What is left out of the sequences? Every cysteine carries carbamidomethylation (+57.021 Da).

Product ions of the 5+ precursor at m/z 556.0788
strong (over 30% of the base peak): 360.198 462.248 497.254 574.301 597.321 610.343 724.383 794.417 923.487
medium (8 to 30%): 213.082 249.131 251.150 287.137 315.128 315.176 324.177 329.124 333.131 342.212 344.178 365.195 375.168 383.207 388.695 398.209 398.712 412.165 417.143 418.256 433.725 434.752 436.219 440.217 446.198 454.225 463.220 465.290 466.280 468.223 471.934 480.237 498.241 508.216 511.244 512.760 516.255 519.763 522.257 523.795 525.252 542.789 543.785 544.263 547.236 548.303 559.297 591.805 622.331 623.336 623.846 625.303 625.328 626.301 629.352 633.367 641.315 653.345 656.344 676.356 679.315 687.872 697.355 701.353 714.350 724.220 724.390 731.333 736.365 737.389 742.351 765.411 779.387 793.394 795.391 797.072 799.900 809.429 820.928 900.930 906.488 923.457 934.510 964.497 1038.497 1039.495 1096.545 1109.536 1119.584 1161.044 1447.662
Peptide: MAGKPACTLLHLGPGYAN(deam)GAANLHNAR - fairly high
Elemental formula: C119H190N38O35S2; Calculated mass: 2775.3697 Da; Precursor error: -4.4 ppm; Intensity explained: 36%; Protein match: Acetolactate synthase (CCNA_00397, A0A0H3C5S6); Protein positions: 61-87
Marked peaks:
* 360.20 = y3
* 497.25 = y4
* 610.34 = y5
* 724.38 = y6
* 462.25 = y9^2+
* 923.49 = y9
* 249.13 = y4^2+
* 480.24 = y4-NH3
* 656.34 = PACTLL internal
* 375.17 = CTL internal
* 519.76 = y10^2+
* 329.12 = PAC internal
* 315.13 = AN(deam)GA internal
* 398.21 = y7^2+
* 398.71 = y7^2+ isotope
* 1038.50 = y10
* 433.73 = y8^2+
* 511.24 = y10-NH3^2+
* 742.35 = y15^2+
* 468.22 = b5-NH3
* 1109.54 = y11
* 797.07 = y23^3+

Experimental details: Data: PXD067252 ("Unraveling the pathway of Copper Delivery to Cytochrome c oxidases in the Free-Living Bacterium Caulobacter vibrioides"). Sample from Caulobacter vibrioides NA1000. The sample: strain: NA1000; material: whole cells. Protease for the digest: trypsin. Acquisition instrument: timsTOF Pro.